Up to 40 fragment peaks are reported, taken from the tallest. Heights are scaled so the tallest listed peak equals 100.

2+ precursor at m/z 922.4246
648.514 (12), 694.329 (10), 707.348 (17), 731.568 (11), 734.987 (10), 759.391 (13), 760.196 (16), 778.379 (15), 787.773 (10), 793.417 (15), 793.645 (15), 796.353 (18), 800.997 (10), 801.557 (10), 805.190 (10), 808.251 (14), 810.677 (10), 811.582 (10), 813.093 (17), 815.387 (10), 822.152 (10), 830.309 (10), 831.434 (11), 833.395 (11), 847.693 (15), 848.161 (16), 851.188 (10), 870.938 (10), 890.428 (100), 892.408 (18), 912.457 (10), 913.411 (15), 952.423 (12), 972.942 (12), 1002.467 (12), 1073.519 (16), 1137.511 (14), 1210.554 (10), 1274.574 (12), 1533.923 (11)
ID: AGEAGALHAC[+71.0371]PM[+15.9949]PSSTTR, probability 40%; another sequence or form, probability 60%
Precursor neutral mass: 1842.835 Da
Fragment annotation:
ion	m/z
y8	892.41
y10	1137.51
y11	1274.57
y12^2	694.33
b8	707.35
b9	778.38
b10	952.42
y9-64	1002.47
prec-64^2	890.43
prec-18^2	913.41

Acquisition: Protein digestion was performed with trypsin. Run on LTQ Orbitrap Elite, fragmented with HCD.